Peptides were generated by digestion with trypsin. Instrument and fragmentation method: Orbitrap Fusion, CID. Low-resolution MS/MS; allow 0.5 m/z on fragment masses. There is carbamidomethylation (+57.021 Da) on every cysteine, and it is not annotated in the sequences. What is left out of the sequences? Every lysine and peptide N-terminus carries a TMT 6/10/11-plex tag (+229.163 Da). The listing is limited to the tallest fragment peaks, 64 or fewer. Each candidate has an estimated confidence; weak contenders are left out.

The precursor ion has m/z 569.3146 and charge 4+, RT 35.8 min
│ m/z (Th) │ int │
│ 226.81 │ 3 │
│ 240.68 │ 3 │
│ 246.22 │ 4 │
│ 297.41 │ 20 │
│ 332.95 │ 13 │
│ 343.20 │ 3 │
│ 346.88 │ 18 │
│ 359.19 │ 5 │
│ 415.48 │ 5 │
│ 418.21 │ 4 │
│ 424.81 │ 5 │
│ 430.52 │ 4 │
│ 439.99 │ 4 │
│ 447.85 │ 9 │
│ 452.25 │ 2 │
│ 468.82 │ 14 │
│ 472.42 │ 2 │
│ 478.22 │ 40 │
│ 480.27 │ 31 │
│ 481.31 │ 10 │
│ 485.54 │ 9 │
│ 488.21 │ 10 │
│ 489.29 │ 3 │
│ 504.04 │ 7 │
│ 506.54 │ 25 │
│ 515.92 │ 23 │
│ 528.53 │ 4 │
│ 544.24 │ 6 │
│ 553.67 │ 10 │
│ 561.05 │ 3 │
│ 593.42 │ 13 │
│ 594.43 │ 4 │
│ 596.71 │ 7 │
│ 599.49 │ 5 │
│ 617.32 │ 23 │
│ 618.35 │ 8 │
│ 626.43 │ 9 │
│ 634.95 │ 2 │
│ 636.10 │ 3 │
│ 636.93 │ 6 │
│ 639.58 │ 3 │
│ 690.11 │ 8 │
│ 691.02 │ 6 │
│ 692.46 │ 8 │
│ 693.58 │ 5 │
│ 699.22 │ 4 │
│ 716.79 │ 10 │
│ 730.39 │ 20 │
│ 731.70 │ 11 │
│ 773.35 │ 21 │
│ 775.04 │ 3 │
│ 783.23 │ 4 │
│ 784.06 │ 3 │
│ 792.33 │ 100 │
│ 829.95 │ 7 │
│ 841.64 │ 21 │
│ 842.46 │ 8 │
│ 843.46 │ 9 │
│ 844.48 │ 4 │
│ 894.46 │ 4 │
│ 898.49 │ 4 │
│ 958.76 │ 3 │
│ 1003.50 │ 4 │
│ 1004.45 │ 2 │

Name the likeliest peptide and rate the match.
1. LHLVWQQHCIIEEIAR (0.99)

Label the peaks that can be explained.
246.22 [y2 +AR], 359.19 [y3 +I], 488.21 [y4 +E], 617.32 [y5 +E], 730.39 [y6 +I], 843.46 [y7 +I], 1003.50 [y8 +C], 634.95 [y10^2 +QH], 792.33 [y12^2 +WQ], 841.64 [y13^2 +V], 343.20 [b1 +L], 480.27 [b2 +H], 240.68 [b2^2], 593.42 [b3 +L], 297.41 [b3^2], 692.46 [b4 +V], 346.88 [b4^2], 716.79 [b9^2], 478.22 [b9^3], 773.35 [b10^2 +I], 515.92 [b10^3], 553.67 [b11^3 +I], 452.25 [a2], 481.31 [b2 isotope], 489.29 [y4 isotope], 594.43 [b3 isotope], 618.35 [y5 isotope], 693.58 [b4 isotope], 844.48 [y7 isotope], 1004.45 [y8 isotope]

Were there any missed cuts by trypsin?
None present.

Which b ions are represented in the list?
b1, b2, b3, b4, b9, b10 and b11.

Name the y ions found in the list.
y2, y3, y4, y5, y6, y7, y8, y10, y12 and y13.